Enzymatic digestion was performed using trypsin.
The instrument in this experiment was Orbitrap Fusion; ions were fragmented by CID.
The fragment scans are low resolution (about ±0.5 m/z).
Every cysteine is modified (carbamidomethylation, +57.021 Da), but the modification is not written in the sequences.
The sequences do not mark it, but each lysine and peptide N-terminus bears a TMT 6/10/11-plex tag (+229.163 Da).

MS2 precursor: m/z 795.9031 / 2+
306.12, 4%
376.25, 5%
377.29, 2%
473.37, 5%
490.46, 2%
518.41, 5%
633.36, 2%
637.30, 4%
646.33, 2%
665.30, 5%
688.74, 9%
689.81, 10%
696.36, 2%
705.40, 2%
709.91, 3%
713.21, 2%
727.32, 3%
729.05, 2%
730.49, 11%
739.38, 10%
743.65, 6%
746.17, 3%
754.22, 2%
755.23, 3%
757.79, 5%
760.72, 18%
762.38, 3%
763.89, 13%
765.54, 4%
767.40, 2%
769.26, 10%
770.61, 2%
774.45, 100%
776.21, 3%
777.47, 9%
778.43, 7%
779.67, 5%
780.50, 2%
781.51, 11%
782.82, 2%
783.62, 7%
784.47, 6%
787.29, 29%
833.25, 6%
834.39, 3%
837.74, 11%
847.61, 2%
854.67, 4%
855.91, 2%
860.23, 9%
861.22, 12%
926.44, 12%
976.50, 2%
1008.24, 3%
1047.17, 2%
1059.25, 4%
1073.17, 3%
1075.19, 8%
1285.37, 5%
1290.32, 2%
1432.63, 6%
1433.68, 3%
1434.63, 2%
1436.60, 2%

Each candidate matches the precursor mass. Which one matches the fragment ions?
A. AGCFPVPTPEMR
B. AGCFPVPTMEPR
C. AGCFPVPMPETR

A (AGCFPVPTPEMR). Tally of matched b and y ions: 12 for A, 10 for B and 9 for C.

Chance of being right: 0.99
Peaks accounted for: {"306.12": "y2", "518.41": "b3", "633.36": "y5", "637.30": "a4", "665.30": "b4", "713.21": "y6-NH3", "730.49": "y6", "762.38": "b5", "861.22": "b6", "926.44": "y8"}